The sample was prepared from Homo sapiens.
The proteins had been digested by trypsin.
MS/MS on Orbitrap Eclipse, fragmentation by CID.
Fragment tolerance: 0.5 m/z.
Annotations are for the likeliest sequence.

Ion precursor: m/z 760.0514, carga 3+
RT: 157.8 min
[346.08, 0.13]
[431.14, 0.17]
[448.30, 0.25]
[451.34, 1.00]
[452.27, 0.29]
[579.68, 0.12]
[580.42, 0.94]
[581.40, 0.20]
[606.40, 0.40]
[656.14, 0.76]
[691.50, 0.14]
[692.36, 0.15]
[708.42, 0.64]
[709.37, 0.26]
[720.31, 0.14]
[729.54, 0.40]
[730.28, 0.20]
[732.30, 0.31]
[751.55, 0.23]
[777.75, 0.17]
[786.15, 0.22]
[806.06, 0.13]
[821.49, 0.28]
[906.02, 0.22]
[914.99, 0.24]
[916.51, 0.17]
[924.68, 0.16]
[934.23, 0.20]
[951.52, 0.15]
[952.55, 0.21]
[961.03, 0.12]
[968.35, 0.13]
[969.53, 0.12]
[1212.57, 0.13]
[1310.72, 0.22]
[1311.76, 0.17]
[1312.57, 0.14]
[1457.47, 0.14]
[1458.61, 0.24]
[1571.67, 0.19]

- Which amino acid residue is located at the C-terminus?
  The residue is lysine (K).

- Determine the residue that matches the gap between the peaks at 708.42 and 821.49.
  The difference is 113.07, which corresponds to leucine or isoleucine (L/I), residue mass 113.08.

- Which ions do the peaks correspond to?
  y1 +K[TMTpro]: 451.34
y2 +E: 580.42
y3 +Q: 708.42
y4 +L: 821.49
y9 2+: 730.28
b4: 448.30
b11 2+: 606.40
b12 2+ +V: 656.14
b13 2+ +F: 729.54
b14 2+ +L: 786.15
b4-NH3: 431.14
b13-H2O 2+: 720.31
b9 or y5-NH3: 951.52
y8-NH3 or b12: 1310.72
y1 isotope: 452.27
y2 isotope: 581.40
y3 isotope: 709.37

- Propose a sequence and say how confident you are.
  QAFTPSSTMMEVFLQEK[TMTpro], 99%

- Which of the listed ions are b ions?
  b4, b11, b12, b13 and b14.